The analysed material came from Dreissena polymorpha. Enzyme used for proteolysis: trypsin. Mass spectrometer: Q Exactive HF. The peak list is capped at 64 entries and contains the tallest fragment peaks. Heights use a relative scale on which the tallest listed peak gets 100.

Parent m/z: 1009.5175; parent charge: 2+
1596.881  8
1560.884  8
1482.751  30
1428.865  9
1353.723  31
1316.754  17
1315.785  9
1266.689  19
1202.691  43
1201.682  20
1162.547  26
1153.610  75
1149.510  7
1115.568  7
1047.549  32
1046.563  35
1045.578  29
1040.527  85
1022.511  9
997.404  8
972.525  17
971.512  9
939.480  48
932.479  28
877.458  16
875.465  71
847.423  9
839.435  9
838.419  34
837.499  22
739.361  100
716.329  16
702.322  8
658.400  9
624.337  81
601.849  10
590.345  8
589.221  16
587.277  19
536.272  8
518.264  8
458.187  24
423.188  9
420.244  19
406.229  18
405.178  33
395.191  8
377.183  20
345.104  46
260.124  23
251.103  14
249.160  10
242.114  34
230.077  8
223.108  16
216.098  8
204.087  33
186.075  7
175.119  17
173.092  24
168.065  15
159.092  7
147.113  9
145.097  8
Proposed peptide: TASYIESLITTVN(deam)GFSSVK (confidence 99%)
Mods: deamidation on N13; Elemental formula: C90H144N20O32; Precursor error: -2.5 ppm; Matched intensity: 46%; Backbone bonds with an ion: 13 of 18; From protein: Fibrinogen C-terminal domain-containing protein (DPMN_084409, A0A9D3YBR1); Location: 103-121; Species: Dreissena polymorpha; Order taken from the database: T1-A2, T11-V12, G14-F15, S16-V18
Labelled peaks:
739.36  y7+
1040.53  y10+
624.34  y6+
1153.61  y11+
939.48  y9+
242.11  b3-H2O+
405.18  b4-H2O+
1353.72  y13+
173.09  b2+
260.12  b3+
1266.69  y12+
420.24  y4+
223.11  int. SY-CO
251.10  int. SY
1022.51  y10-H2O+
147.11  y1+
423.19  b4+
847.42  b8-H2O+
518.26  b5-H2O+
395.19  a4+
145.10  a2+
536.27  b5+